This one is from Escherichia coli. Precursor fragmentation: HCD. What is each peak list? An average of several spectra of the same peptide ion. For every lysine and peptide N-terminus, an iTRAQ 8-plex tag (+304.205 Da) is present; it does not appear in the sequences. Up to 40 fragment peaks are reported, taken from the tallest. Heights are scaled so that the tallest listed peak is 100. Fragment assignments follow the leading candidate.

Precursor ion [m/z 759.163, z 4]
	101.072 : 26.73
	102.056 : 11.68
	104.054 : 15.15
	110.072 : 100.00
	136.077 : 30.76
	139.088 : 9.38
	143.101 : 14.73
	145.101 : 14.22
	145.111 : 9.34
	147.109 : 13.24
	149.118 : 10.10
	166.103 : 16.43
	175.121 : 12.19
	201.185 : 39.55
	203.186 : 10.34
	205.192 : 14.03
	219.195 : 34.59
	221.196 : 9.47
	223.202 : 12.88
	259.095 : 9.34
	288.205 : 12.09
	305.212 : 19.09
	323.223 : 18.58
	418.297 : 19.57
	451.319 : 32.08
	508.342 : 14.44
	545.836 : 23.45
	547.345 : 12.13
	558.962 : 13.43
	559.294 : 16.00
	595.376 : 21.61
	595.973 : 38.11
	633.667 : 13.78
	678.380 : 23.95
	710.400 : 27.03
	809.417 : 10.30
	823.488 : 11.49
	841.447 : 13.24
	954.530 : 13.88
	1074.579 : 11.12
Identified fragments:
451.319  y1
508.342  y2
595.376  y3
710.400  y4
823.488  y5
418.297  b1
547.345  b2
678.380  b3
841.447  b4
954.530  b5
595.973  b12^3
633.667  b13^3
101.072  Imm-Q
102.056  Imm-E
104.054  Imm-M
110.072  Imm-H
136.077  Imm-Y
305.212  cleaved tag
Sequence: LEMYLHEAQTHQLLAQLDSGK (confident)
PTMs: only the fixed ones
Elemental formula: C120[13C]14H217N35[15N]2O40S
Calculated mass: 3032.6215 Da
Explained intensity: 57%
Source protein: DNA-binding transcriptional dual regulator OxyR (oxyR, P0ACQ4)
Position in protein: 120-140
Organism: Escherichia coli
Stretches of unproven order: H6-Q12, L14-Q16